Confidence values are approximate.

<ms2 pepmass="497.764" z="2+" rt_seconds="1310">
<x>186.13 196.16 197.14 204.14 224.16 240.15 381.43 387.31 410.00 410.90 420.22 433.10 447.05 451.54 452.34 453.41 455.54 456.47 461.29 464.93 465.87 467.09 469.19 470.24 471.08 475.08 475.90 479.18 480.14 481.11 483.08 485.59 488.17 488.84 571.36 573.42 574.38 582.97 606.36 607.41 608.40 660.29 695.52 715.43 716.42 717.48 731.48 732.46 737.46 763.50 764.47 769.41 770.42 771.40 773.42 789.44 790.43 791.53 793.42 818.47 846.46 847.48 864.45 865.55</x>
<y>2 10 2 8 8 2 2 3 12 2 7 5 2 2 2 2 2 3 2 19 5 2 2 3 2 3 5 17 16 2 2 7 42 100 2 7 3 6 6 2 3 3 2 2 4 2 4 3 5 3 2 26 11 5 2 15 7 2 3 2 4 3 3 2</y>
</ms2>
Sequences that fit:
- EKEQYIGK | firm
Formula: C44H71N11O15; Monoisotopic mass: 993.5131 Da; Matched intensity: 28%; Cleavages seen: 3 of 7; Measured neutral mass: 993.513 Da
Fragment matches: 204.14 [y2], 608.40 [y5], 737.46 [y6], 387.31 [b3], 660.29 [b5-H2O], 773.42 [b6-H2O], 488.84 [precursor-H2O²⁺]

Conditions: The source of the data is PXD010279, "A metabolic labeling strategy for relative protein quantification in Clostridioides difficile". Taxonomy: Clostridioides difficile 630. Sample details: strain: 630Δerm; material: cells; extract: cytosolic protein fraction; medium: brain heart infusion (BHI) complex medium; time: late exponential phase; internal standard: 15N-labelled cells grown on 15N-CDCM. The protein sample was treated with trypsin for digestion. Mass spectrometer LTQ Orbitrap Velos, fragmentation CID. MS2 resolution: low (0.5 m/z tolerance).